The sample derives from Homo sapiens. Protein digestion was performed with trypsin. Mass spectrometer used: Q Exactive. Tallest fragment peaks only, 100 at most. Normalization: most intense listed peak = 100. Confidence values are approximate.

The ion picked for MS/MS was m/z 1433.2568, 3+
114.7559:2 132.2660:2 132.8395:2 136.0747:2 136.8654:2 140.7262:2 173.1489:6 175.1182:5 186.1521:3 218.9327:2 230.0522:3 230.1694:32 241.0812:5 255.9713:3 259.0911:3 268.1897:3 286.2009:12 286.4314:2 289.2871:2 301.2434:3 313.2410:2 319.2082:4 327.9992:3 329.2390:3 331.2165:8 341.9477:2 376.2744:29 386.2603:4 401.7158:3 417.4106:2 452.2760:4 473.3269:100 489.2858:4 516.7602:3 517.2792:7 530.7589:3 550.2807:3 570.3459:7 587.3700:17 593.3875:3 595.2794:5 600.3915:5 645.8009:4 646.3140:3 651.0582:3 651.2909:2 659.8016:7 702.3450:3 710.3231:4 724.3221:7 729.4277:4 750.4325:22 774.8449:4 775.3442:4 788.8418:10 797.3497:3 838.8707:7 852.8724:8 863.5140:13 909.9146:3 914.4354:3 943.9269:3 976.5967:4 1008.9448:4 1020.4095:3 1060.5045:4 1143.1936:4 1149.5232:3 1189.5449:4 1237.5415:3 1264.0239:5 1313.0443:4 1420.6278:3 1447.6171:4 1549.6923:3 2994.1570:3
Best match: (tmt)-TGEEREEEEEEQIS(ph)ES(ph)ES(ph)EDEENEIIYNPK(tmt) (95%)
Modifications: a TMT 6/10/11-plex tag on the N-terminus, phosphorylation on S14, phosphorylation on S16, phosphorylation on S18 and a TMT 6/10/11-plex tag on K30 | Theoretical neutral mass: 4296.7327 Da | Matched intensity: 66% | Source protein: Splicing factor 3A subunit 3 (SF3A3, Q12874) | Protein positions: 352-381 | Organism: Homo sapiens | Precursor neutral mass: 4296.749 Da | Order taken from the database: G2-E3, I13-E24
Peaks accounted for: 473.3269 y2, 230.1694 cleaved tag, 376.2744 y1, 750.4325 y4, 587.3700 y3, 863.5140 y5, 788.8418 b11^2, 852.8724 b12^2, 331.2165 b1, 570.3459 y3-NH3, 517.2792 b3, 724.3221 b10^2, 659.8016 b9^2, 241.0812 internal EE-H2O, 595.2794 b8^2, 1060.5045 b7, 1189.5449 b8, 489.2858 a3, 976.5967 y6, 1447.6171 b10, 943.9269 b14-H3PO4^2, 646.3140 b4, 259.0911 internal EE, 401.7158 b5^2, 530.7589 b7^2, 914.4354 b6-NH3, 651.2909 b9-NH3^2, 136.0747 imm(Y)